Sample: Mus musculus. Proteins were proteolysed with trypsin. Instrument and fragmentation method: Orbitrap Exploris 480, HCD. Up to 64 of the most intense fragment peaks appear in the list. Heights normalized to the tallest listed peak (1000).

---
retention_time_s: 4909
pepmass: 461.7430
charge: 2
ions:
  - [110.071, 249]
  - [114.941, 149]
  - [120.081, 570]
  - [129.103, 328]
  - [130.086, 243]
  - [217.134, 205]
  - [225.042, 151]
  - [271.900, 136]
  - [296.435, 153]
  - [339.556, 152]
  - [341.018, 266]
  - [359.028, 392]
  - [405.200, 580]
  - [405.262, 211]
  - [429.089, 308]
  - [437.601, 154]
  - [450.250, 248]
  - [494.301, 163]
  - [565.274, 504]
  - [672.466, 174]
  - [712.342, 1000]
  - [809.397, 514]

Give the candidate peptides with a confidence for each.
  LPFDQFR 0.98

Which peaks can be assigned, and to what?
imm. F = 120.081, y6^2+ = 405.200, y3 = 450.250, y4 = 565.274, y5 = 712.342, y6 = 809.397

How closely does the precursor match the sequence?
The mass error is +0.6 ppm, as the calculated m/z is 461.7427.